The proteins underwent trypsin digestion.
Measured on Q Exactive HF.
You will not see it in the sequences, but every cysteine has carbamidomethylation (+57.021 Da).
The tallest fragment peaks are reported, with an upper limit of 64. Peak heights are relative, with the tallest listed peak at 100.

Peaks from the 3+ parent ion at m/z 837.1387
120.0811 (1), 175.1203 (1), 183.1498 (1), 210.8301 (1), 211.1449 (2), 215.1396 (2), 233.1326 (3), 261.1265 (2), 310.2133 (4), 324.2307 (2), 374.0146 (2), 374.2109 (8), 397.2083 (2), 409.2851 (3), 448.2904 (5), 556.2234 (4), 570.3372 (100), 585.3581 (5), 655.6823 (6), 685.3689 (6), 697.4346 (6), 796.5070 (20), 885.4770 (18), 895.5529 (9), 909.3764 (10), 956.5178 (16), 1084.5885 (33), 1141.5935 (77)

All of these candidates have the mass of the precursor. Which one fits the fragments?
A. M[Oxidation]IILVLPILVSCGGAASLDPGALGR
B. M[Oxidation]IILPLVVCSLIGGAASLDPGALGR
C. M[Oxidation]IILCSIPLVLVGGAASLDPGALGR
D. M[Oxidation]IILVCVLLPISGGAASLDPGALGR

B, that is, M[Oxidation]IILPLVVCSLIGGAASLDPGALGR.

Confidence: 0.99
Annotation: 175.1203 = y1, 183.1498 = int(LP-CO), 211.1449 = int(LP), 233.1326 = a2, 261.1265 = b2, 310.2133 = b3-CH4SO, 324.2307 = int(ILP), 374.2109 = b3, 409.2851 = int(PLVV), 570.3372 = y6, 685.3689 = y7, 697.4346 = b6, 796.5070 = b7, 885.4770 = y9, 895.5529 = b8, 956.5178 = y10, 1084.5885 = y12, 1141.5935 = y13